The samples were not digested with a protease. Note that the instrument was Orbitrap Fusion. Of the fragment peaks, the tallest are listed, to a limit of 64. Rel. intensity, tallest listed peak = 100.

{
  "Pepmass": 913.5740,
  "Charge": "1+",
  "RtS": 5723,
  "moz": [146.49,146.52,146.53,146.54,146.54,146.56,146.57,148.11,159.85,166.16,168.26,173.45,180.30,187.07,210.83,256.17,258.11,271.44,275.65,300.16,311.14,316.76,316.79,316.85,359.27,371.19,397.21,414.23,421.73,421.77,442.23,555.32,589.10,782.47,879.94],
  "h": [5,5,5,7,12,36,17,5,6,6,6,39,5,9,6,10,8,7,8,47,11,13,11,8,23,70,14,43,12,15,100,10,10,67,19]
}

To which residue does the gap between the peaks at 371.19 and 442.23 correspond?
The residue matching the gap of 71.04 is alanine (A), residue mass 71.04.

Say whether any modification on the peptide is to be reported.
None to report.

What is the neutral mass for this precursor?
The neutral mass is 912.567 Da, from (m/z − 1.00728) × 1.

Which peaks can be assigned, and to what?
359.27,y3
187.07,b2
300.16,b3
371.19,b4
442.23,b5
555.32,b6
782.47,b8
414.23,a5
256.17,int. LAA

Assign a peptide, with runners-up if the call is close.
  GELAAIKVI, high

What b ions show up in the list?
b2, b3, b4, b5, b6 and b8.

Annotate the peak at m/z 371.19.
The ion b4 gives the peak at m/z 371.19; it corresponds to the first 4 residues (GELA), charge 1+.

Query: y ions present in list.
y3.

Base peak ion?
m/z 442.23 is due to b5, that is, the first 5 residues (GELAA), charge 1+.